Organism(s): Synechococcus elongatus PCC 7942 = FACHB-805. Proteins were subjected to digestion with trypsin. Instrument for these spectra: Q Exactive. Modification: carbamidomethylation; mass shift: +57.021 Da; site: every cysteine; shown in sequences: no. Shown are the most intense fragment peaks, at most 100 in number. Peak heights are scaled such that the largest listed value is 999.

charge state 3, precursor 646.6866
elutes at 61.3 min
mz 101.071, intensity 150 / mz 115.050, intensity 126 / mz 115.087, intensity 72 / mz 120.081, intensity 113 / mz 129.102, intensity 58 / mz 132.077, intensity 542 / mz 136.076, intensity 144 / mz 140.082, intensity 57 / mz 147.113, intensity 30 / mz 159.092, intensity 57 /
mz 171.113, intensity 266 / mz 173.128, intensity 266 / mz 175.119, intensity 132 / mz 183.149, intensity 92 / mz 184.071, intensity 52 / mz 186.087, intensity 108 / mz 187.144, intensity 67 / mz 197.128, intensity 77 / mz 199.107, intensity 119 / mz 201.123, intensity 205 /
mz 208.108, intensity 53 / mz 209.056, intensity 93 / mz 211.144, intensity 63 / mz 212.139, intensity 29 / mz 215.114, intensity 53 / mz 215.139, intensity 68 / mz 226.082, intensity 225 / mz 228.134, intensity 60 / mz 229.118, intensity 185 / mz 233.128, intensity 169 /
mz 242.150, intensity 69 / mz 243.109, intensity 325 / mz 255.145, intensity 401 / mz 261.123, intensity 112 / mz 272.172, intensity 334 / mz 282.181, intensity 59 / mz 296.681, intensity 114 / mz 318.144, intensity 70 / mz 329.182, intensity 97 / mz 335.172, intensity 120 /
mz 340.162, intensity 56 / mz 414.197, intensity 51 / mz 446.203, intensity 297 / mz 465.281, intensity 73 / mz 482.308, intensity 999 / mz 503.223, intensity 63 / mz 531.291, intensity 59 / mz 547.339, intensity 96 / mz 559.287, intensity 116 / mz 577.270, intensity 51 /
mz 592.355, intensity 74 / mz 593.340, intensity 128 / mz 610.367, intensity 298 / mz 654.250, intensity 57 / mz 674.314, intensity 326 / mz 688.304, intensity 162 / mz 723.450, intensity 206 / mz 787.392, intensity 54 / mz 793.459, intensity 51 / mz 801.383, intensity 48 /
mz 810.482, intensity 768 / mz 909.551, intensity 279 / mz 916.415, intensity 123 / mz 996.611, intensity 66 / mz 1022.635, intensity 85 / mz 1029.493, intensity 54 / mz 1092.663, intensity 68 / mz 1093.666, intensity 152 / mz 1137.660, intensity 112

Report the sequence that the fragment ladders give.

With m/z 646.6866 and charge 3+, the precursor has a neutral mass of 1937.038 Da.

y ions, from the C-terminus, starting at water plus a proton (19.018):
y1 175.119: +156.101 = R
y2 272.172: +97.053 = P
y4 482.308: +210.136 = a gap consistent with L/I + P
y5 610.367: +128.059 = Q
y6 723.450: +113.083 = L/I
y7 810.482: +87.032 = S
y8 909.551: +99.069 = V
y9 1022.635: +113.084 = L/I
y10 1137.660: +115.025 = D
MH+ - last y ion: 800.39 = unidentified residues

b series, reading in from the N-terminus, initial value a proton (1.007):
b2 243.109: +242.102 = a gap consistent with N + Q
b3 340.162: +97.053 = P
b4 503.223: +163.061 = Y
b6 688.304: +185.081 = a gap consistent with A + N, or G + Q
b7 801.383: +113.079 = L/I
b8 916.415: +115.032 = D
b9 1029.493: +113.078 = L/I

Result: {242.102}PY{185.081}LDLVSLQ{210.136}PR, incomplete where a mass is shown. Leu and Ile weigh the same, so both are written L.

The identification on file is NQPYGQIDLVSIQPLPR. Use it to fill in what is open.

242.102 = NQ (calculated 242.102)
185.081 = GQ (calculated 185.080)
210.136 = PL (calculated 210.137)
Peptide mass: 1937.037 Da (calculated).

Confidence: 0.99
Matched peaks: {"101.071": "immonium Q", "136.076": "immonium Y", "173.128": "internal-SI-CO", "175.119": "y1", "183.149": "internal-PL-CO", "186.087": "internal-GQ", "201.123": "internal-SI", "211.144": "internal-PL", "215.114": "a2", "226.082": "b2-NH3", "229.118": "internal-ID", "233.128": "internal-PY-CO", "242.150": "internal-QI", "243.109": "b2", "255.145": "y2-NH3", "261.123": "internal-PY", "272.172": "y2", "318.144": "internal-PYG", "329.182": "internal-SIQ", "340.162": "b3", "414.197": "internal-GQID", "446.203": "internal-QPYG", "465.281": "y4-NH3", "482.308": "y4", "503.223": "b4", "559.287": "internal-PYGQI", "593.340": "y5-NH3", "610.367": "y5", "674.314": "internal-PYGQID", "688.304": "b6", "723.450": "y6", "793.459": "y7-NH3", "801.383": "b7", "810.482": "y7", "909.551": "y8", "916.415": "b8", "1022.635": "y9", "1029.493": "b9", "1137.660": "y10"}